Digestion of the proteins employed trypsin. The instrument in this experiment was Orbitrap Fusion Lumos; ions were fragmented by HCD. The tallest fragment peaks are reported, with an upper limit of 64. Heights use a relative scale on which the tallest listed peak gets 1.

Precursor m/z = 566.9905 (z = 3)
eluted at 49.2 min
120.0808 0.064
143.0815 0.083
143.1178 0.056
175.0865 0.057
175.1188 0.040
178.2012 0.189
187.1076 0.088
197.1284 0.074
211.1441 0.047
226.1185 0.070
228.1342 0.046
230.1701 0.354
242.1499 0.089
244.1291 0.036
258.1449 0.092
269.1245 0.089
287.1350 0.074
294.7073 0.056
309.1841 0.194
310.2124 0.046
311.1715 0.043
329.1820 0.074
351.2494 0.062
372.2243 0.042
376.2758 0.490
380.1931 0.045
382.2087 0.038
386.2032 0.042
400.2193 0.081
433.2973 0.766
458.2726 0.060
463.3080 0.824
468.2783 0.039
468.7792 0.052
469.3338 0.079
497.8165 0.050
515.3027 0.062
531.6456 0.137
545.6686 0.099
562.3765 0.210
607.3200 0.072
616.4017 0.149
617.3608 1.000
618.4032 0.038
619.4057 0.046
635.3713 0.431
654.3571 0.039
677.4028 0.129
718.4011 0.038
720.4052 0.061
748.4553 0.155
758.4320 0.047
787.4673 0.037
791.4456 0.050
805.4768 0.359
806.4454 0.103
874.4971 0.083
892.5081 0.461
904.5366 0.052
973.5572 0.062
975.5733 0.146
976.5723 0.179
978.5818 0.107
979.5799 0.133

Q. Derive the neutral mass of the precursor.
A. 1697.950 Da, where the mass equals 3 times (m/z − 1.00728).

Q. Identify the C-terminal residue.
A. Lysine [K].

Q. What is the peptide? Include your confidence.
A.
* LNLEHIATSSAVSK(+229.16) (confidence 99%)

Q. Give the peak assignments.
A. y(1) at 376.2758, y(2) at 463.3080, y(3) at 562.3765, b(2) at 228.1342, b(5) at 607.3200, b(6) at 720.4052, b(7) at 791.4456, internal-SAV at 258.1449, internal-LEH at 380.1931, intact tag at 230.1701